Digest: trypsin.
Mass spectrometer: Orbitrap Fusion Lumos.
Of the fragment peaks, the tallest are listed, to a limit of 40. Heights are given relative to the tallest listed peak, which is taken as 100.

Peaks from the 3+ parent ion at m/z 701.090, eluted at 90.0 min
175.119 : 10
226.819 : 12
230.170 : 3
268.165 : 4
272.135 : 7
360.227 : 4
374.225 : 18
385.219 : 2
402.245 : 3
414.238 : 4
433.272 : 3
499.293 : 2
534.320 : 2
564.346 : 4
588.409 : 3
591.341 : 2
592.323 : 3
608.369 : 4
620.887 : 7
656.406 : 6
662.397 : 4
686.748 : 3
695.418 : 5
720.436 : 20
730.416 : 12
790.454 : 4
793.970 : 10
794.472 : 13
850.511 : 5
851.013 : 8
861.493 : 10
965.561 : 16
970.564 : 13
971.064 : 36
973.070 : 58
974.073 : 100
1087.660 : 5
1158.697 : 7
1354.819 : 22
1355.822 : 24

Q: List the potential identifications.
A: (tmtpro)-GATGRPVALLAQFLLNR (very high)

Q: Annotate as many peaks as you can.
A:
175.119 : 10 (y1)
226.819 : 12 (?)
230.170 : 3 (?)
268.165 : 4 (internal-PVA)
272.135 : 7 (y2-NH3)
360.227 : 4 (?)
374.225 : 18 (b5 2+)
385.219 : 2 (y3-NH3)
402.245 : 3 (y3)
414.238 : 4 (b6-NH3 2+)
433.272 : 3 (b2)
499.293 : 2 (b8-NH3 2+)
534.320 : 2 (b3)
564.346 : 4 (b9 2+)
588.409 : 3 (?)
591.341 : 2 (b4)
592.323 : 3 (?)
608.369 : 4 (?)
620.887 : 7 (b10 2+)
656.406 : 6 (b11 2+)
662.397 : 4 (y5)
686.748 : 3 (?)
695.418 : 5 (precursor-NH3 3+)
720.436 : 20 (b12 2+)
730.416 : 12 (b5-NH3)
790.454 : 4 (y6)
793.970 : 10 (b13 2+)
794.472 : 13 (b13 2+ iso1)
850.511 : 5 (b14 2+)
851.013 : 8 (b14 2+ iso1)
861.493 : 10 (y7)
965.561 : 16 (?)
970.564 : 13 (?)
971.064 : 36 (?)
973.070 : 58 (?)
974.073 : 100 (?)
1087.660 : 5 (y9)
1158.697 : 7 (y10)
1354.819 : 22 (y12)
1355.822 : 24 (y12 iso1)

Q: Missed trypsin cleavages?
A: Missed sites: 0.

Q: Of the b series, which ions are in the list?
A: b2, b3, b4, b5, b9, b10, b11, b12, b13 and b14.